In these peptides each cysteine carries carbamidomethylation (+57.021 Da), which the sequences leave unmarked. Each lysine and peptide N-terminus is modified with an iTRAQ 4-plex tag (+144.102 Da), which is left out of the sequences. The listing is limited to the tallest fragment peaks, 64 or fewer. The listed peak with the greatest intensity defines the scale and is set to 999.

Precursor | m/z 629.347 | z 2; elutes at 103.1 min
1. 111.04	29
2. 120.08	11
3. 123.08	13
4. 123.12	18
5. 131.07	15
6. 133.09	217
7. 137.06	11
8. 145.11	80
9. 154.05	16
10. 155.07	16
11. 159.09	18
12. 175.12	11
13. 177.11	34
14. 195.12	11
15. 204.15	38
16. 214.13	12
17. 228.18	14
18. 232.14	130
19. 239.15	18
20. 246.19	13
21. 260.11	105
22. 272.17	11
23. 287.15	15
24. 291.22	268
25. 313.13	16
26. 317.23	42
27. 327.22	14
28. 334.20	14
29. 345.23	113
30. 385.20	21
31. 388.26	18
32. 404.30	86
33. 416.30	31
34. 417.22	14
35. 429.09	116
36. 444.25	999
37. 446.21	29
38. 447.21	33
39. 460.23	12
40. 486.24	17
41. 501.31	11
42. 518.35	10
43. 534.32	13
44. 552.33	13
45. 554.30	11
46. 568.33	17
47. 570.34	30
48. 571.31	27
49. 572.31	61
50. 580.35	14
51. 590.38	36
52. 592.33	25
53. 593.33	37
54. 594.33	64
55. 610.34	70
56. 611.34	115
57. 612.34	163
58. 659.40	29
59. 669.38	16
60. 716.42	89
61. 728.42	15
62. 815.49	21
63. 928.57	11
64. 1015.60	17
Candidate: SLVGS(ph)WLK
Confidence: 99%
Mods: phosphorylation on S5
Monoisotopic mass: 1256.6774 Da
Intensity explained: 29%
Organism: Homo sapiens
Order taken from the database: V3-G4
Labelled peaks: 145.11 tag ion | 159.09 W immonium | 204.15 a1 | 232.14 b1 | 291.22 y1 | 317.23 a2 | 327.22 b2-H2O | 345.23 b2 | 404.30 y2 | 416.30 a3 | 501.31 b4 | 570.34 b5-H3PO4 | 590.38 y3 | 659.40 y4-H3PO4 | 716.42 y5-H3PO4 | 815.49 y6-H3PO4 | 928.57 y7-H3PO4

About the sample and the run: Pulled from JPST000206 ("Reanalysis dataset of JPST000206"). The sample material stems from Homo sapiens. Quantitative phosphoproteomics comparing a metastatic clone of the colorectal cancer cell line HCT116 with its non-metastatic parent clone. Recorded for this sample: strain: HCT116; material: cells; extract: IMAC phosphopeptide enrichment; itraq mix: metastatic clone (116, 117) and non-metastatic parent clone (114, 115). Digested with trypsin. Acquisition instrument: LTQ Orbitrap Velos.